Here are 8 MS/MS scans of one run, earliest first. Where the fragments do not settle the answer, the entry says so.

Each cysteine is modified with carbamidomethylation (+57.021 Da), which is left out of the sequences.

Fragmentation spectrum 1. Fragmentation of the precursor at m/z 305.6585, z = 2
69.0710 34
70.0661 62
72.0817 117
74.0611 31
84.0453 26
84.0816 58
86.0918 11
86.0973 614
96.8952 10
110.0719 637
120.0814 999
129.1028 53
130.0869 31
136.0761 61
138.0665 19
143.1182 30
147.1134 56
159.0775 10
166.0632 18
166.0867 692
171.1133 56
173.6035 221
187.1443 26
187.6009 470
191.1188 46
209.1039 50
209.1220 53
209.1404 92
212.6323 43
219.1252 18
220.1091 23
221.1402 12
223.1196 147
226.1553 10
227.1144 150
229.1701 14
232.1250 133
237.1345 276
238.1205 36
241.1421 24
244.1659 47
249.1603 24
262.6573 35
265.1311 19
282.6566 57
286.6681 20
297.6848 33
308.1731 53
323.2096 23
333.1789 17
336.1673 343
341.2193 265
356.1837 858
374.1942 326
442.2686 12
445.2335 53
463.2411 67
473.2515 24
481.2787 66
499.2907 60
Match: no confident match

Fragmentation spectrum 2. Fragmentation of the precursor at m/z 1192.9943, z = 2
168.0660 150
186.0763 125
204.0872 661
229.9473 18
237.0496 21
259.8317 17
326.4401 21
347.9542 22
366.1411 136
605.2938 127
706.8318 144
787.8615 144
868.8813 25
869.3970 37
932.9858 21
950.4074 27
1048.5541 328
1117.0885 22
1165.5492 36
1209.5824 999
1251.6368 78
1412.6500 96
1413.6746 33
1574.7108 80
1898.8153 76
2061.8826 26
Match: no peptide assigned

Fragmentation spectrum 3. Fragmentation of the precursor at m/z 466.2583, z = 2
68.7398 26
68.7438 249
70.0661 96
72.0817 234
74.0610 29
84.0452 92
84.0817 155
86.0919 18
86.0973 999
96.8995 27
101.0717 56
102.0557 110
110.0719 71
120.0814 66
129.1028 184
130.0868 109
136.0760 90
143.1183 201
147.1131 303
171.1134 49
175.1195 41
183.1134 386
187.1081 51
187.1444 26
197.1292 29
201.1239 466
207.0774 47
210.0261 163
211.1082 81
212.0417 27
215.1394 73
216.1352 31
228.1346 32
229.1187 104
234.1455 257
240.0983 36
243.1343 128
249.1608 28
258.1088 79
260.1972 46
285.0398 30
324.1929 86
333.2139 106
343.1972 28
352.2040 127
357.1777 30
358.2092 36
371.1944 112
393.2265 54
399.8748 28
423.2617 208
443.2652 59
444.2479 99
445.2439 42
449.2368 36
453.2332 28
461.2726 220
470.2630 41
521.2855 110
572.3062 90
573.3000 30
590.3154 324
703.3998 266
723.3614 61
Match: EVLEQVSK, probable
Marked peaks: 147.1131 = y(1), 234.1455 = y(2), 333.2139 = y(3), 461.2726 = y(4), 590.3154 = y(5), 703.3998 = y(6), 352.2040 = y(6)^2, 229.1187 = b(2), 129.1028 = y(1)-H2O, 130.0868 = y(1)-NH3, 216.1352 = y(2)-H2O, 443.2652 = y(4)-H2O, 444.2479 = y(4)-NH3, 572.3062 = y(5)-H2O, 343.1972 = y(6)-H2O^2, 393.2265 = y(7)-NH3^2, 211.1082 = b(2)-H2O, 324.1929 = b(3)-H2O, 453.2332 = b(4)-H2O, 102.0557 = a(1), 201.1239 = a(2), 187.1081 = int(VS), 215.1394 = int(LE-CO), 228.1346 = int(QV), 240.0983 = int(EQ-H2O), 243.1343 = int(LE), 258.1088 = int(EQ), 357.1777 = int(EQV), 371.1944 = int(LEQ), 470.2630 = int(VLEQ), 72.0817 = imm V, 84.0452 = imm E-H2O, 84.0817 = imm K-NH3, 86.0973 = imm L/I, 101.0717 = imm Q

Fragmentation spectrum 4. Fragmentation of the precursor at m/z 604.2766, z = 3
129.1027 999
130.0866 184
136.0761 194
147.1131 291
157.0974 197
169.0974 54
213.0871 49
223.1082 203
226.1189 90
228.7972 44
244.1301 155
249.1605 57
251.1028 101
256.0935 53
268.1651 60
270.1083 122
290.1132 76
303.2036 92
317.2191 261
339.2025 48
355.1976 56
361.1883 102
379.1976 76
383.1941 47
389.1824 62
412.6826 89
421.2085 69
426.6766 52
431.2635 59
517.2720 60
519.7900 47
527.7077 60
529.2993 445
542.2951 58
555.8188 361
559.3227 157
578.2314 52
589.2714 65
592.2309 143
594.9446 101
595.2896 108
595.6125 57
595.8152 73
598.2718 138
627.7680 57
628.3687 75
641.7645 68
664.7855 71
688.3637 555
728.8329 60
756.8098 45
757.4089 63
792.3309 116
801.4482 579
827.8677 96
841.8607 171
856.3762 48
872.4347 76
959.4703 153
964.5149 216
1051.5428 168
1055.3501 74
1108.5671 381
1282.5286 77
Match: no peptide assigned

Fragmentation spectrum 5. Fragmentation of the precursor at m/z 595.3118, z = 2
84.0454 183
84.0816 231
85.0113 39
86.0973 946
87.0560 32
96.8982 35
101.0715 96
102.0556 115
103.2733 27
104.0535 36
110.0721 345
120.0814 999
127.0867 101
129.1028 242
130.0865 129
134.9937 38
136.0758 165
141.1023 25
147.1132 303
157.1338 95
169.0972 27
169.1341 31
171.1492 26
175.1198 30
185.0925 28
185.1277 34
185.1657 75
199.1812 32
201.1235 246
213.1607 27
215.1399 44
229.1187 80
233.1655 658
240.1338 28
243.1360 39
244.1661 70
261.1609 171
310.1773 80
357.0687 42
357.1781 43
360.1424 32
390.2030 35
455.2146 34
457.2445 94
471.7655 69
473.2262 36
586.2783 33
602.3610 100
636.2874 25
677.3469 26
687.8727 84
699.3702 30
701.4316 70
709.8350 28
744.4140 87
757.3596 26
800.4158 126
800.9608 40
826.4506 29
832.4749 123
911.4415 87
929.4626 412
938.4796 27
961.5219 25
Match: unknown

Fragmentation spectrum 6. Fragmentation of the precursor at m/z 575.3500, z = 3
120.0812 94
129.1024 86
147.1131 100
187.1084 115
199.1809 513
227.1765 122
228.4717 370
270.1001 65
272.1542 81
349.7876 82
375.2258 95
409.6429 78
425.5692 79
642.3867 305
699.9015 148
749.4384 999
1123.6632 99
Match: LLVDAILRQLVDVEK, probable
Marked peaks: 147.1131 = y(1), 375.2258 = y(3), 642.3867 = y(11)^2, 699.9015 = y(12)^2, 749.4384 = y(13)^2, 227.1765 = b(2), 129.1024 = y(1)-H2O, 199.1809 = a(2)

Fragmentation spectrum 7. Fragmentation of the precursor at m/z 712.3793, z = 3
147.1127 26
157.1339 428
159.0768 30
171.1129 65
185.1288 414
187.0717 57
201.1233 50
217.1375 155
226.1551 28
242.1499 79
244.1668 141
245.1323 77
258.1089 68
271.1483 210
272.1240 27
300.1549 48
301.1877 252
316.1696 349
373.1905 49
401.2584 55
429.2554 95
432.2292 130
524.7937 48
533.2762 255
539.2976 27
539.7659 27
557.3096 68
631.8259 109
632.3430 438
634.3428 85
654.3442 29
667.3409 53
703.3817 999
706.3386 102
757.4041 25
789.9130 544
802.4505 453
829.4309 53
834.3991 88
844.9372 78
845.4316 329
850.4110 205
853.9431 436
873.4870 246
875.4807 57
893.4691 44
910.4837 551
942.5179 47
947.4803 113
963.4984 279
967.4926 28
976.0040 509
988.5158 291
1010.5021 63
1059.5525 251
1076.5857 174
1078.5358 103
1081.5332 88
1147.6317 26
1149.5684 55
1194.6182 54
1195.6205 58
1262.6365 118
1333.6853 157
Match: not identified

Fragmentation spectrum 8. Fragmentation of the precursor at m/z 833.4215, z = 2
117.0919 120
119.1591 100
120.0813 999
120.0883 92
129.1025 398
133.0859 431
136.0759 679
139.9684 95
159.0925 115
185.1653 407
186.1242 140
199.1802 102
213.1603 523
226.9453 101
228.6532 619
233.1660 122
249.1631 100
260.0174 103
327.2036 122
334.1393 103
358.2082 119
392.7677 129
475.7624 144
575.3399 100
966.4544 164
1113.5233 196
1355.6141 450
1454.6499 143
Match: unidentified

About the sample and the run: Species: Mus musculus. Cleaved with trypsin. Spectra from Q Exactive, fragmentation method HCD.